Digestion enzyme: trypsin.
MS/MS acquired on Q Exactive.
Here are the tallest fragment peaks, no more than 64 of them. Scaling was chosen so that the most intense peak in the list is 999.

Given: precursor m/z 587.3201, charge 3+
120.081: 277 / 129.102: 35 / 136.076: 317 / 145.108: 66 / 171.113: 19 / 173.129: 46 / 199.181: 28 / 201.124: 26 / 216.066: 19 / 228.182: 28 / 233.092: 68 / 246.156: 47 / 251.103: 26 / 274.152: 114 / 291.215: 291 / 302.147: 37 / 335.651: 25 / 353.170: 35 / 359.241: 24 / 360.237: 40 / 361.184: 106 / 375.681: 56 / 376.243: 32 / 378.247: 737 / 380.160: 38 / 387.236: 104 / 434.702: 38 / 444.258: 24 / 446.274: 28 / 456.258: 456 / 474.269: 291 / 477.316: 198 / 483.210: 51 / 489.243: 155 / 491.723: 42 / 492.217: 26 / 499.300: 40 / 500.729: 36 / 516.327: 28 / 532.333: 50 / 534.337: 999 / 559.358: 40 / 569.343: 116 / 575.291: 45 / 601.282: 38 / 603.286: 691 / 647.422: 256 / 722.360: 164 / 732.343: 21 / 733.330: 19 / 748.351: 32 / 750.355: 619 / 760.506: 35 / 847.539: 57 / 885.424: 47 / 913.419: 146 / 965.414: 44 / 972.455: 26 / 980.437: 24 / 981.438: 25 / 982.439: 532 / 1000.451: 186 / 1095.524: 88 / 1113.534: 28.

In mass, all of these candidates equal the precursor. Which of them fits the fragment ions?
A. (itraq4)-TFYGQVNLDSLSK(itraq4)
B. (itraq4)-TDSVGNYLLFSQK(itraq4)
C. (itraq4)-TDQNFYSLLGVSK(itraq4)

Option C, (itraq4)-TDQNFYSLLGVSK(itraq4).

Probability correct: 99%
Peak labels: y4 (534.337), y2 (378.247), b4 (603.286), b5 (750.355), b7-18 (982.439), Imm-Y (136.076), y1 (291.215), Imm-F (120.081), y5 (647.422), y3 (477.316), b7 (1000.451), a5 (722.360), b3 (489.243), b6 (913.419), b2 (361.184), b8-18 (1095.524), internal-YS-18 (233.092), intact tag (145.108), y7 (847.539), b1 (246.156), a6 (885.424), internal-SL-28 (173.129), a4 (575.291), y2-18 (360.237), y6 (760.506), y4-18 (516.327), b8 (1113.534), internal-SL (201.124), internal-YS (251.103), a7 (972.455), b5-18 (732.343), b5-17 (733.330), internal-LG (171.113)